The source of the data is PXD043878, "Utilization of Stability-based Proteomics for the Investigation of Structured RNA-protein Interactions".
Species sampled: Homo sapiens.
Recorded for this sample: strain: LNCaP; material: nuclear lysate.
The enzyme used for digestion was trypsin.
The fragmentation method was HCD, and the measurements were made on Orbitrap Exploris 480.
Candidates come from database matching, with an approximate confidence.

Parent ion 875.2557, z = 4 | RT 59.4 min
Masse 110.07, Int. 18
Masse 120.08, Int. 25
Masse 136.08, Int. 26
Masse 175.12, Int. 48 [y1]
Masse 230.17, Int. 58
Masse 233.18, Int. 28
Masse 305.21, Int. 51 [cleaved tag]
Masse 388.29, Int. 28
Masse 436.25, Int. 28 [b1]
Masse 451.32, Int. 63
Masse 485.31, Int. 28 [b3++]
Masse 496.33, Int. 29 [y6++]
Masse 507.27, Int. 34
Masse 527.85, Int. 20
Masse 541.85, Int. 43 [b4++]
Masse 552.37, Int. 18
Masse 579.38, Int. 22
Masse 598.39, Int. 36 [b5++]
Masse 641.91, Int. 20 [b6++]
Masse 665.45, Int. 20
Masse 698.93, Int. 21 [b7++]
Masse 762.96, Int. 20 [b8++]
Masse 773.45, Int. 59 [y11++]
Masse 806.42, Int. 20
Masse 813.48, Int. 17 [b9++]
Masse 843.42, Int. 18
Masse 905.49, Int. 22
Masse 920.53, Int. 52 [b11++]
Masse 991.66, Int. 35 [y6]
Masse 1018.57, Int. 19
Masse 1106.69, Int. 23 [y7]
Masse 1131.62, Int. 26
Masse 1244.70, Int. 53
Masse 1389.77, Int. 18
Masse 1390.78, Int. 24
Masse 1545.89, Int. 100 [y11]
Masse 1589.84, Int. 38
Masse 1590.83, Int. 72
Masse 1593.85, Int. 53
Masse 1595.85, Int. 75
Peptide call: [+304.2071]-MK[+304.2071]TILSNQTVDIPENVDITLK[+304.2071]GR, probability 0.99
Monoisotopic mass: 3497.0109 Da
Mass error: -4.9 ppm
Intensity explained: 43%
Cleavages seen: 13 of 22
Protein's organism: Homo sapiens
Neutral mass: 3496.994 Da
Stretches of unproven order: K2-T3, V10-D11, P13-V16, I18-G22